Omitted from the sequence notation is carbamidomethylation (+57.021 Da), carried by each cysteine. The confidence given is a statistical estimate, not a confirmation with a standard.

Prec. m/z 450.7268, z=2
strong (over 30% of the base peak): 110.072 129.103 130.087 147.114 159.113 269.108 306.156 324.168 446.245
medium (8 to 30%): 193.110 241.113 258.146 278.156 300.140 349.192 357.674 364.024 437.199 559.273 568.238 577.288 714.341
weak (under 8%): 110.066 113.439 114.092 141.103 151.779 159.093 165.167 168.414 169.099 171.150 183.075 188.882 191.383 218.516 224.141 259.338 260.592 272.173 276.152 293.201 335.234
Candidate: SVHMPAMK - 99%
Mods: none
Formula: C38H65N11O10S2
Backbone bonds with an ion: 6 of 7
Order taken from the database: S1-V2
Peaks accounted for: 159.113 = a2 | 446.245 = y4 | 129.103 = y1-H2O | 110.072 = Imm-H | 324.168 = b3 | 269.108 = int. HM | 130.087 = y1-NH3 | 147.114 = y1 | 306.156 = b3-H2O | 278.156 = y2 | 300.140 = int. MPA | 577.288 = y5 | 714.341 = y6 | 241.113 = int. HM-CO | 349.192 = y3 | 437.199 = b4-H2O | 357.674 = y6^2 | 169.099 = b2-H2O

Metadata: This sample is of Homo sapiens origin. Precursors were fragmented using HCD.